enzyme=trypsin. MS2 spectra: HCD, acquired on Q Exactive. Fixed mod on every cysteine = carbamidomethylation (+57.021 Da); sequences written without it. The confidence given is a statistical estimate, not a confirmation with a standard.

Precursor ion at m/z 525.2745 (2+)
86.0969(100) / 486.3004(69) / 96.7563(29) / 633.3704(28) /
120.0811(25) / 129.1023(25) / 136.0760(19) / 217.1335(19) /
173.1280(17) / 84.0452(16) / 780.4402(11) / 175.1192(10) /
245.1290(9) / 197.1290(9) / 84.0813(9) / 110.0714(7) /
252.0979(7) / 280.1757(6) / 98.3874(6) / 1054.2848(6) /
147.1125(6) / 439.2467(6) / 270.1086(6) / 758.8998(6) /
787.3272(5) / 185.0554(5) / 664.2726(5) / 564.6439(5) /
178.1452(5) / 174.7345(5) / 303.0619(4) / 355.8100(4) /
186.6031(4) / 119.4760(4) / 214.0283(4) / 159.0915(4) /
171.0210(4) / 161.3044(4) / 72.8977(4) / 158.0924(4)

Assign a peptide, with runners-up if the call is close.
DGPFFPTLR
Probability: 99%

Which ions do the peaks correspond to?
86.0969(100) imm. L/I / 486.3004(69) y4 / 96.7563(29) unassigned / 633.3704(28) y5 /
120.0811(25) imm. F / 129.1023(25) unassigned / 136.0760(19) unassigned / 217.1335(19) internal-PF-CO /
173.1280(17) unassigned / 84.0452(16) unassigned / 780.4402(11) y6 / 175.1192(10) y1 /
245.1290(9) internal-PF / 197.1290(9) unassigned / 84.0813(9) unassigned / 110.0714(7) unassigned /
252.0979(7) b3-H2O / 280.1757(6) unassigned / 98.3874(6) unassigned / 1054.2848(6) unassigned /
147.1125(6) unassigned / 439.2467(6) y7++ / 270.1086(6) b3 / 758.8998(6) unassigned /
787.3272(5) unassigned / 185.0554(5) unassigned / 664.2726(5) unassigned / 564.6439(5) unassigned /
178.1452(5) unassigned / 174.7345(5) unassigned / 303.0619(4) unassigned / 355.8100(4) unassigned /
186.6031(4) unassigned / 119.4760(4) unassigned / 214.0283(4) unassigned / 159.0915(4) unassigned /
171.0210(4) unassigned / 161.3044(4) unassigned / 72.8977(4) unassigned / 158.0924(4) y1-NH3

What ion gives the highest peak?
The annotation at m/z 86.0969 is imm. L/I, which stands for the immonium ion of leucine or isoleucine.

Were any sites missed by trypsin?
No.

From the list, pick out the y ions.
y1, y4, y5, y6 and y7.

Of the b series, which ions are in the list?
b3.